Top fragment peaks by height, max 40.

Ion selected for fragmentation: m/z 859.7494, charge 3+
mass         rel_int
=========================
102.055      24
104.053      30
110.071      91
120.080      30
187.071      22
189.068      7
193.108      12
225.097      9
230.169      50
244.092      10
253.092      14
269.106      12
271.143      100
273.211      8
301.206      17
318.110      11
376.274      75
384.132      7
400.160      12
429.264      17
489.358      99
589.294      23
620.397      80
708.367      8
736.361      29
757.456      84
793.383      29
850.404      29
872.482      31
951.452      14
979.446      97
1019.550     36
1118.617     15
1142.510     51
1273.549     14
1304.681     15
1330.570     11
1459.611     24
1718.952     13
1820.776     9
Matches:
1) [TMT6plex]-AQC[Carbamidomethyl]FGGEYMGEVFDHMLK[TMT6plex] (0.99)
Elemental formula: C109[13C]8H175N25[15N]2O32S3
Mass error: -0.2 ppm
Backbone bonds with an ion: 17 of 17
Protein match: ubiquitinyl hydrolase 1 (NEMVEDRAFT_v1g172156, A7SMM5)
Protein's organism: Nematostella vectensis
Neutral mass: 2576.226 Da
Order not fixed by the main ion series: none
Labelled peaks:
m/z 102.055: imm E
m/z 104.053: imm M
m/z 110.071: imm H
m/z 120.080: imm F
m/z 187.071: internal GE
m/z 189.068: internal MG
m/z 225.097: internal DH-CO
m/z 230.169: tag ion
m/z 244.092: internal GGE
m/z 253.092: internal DH
m/z 269.106: internal HM
m/z 273.211: a1
m/z 301.206: b1
m/z 318.110: internal MGE
m/z 376.274: y1
m/z 384.132: internal DHM
m/z 400.160: internal FDH
m/z 429.264: b2
m/z 489.358: y2
m/z 589.294: b3
m/z 620.397: y3
m/z 708.367: a4
m/z 736.361: b4
m/z 757.456: y4
m/z 793.383: b5
m/z 850.404: b6
m/z 872.482: y5
m/z 951.452: a7
m/z 979.446: b7
m/z 1019.550: y6
m/z 1118.617: y7
m/z 1142.510: b8
m/z 1273.549: b9
m/z 1304.681: y9
m/z 1330.570: b10
m/z 1459.611: b11
m/z 1820.776: b14

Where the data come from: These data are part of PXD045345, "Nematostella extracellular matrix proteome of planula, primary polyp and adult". Sample organism: Nematostella vectensis. Conditions of this sample: material: decellularized mesoglea (extracellular matrix). Digestion protease: trypsin. These spectra were measured on Q Exactive.